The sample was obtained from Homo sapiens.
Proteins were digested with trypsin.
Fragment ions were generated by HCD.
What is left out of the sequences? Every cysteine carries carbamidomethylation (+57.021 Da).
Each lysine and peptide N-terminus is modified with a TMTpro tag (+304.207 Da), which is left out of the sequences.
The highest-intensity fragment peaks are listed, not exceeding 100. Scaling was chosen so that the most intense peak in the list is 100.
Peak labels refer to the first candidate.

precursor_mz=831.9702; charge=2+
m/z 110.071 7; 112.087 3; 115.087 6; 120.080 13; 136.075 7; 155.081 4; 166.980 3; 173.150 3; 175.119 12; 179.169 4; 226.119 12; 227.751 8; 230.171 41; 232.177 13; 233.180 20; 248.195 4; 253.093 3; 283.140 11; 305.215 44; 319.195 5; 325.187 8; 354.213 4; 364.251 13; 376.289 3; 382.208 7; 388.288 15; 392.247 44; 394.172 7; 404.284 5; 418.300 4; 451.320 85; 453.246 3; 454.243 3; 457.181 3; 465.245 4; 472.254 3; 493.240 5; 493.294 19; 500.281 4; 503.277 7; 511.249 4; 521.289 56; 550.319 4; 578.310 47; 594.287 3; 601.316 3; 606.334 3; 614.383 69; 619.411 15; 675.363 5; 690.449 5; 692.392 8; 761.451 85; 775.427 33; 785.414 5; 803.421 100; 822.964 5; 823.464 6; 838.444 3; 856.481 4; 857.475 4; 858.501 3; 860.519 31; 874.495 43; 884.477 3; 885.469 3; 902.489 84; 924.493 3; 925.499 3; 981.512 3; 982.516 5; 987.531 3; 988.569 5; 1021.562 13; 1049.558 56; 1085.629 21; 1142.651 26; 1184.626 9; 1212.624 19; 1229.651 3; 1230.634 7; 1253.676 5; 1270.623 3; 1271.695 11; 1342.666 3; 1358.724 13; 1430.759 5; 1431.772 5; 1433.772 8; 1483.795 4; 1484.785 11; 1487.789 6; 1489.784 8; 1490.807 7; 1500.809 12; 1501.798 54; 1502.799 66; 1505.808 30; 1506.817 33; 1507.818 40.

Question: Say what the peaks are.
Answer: y1 +K 451.32, y2 +Y 614.38, y3 +F 761.45, y4 +V 860.52, y5 +Q 988.57, y6 +P 1085.63, y7 +G 1142.65, y8 +E 1271.70, b1 +S 392.25, b2 +E 521.29, b3 +G 578.31, b4 +P 675.36, b5 +Q 803.42, b6 +V 902.49, b7 +F 1049.56, b8 +Y 1212.62, y8-H2O 1253.68, b2-H2O 503.28, b5-H2O 785.41, b6-H2O 884.48, b6-NH3 885.47, a1 364.25, a2 493.29, a3 550.32, a5 775.43, a6 874.50, a7 1021.56, a8 1184.63, precursor-H2O++ 822.96, precursor-NH3++ 823.46, internal GP 155.08, internal PQ 226.12, internal GPQ 283.14, internal PQV 325.19, internal GPQV 382.21, internal PQVF 472.25, immonium F 120.08, immonium Y 136.08, intact tag 305.22

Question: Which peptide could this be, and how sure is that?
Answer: SEGPQVFYK [99%]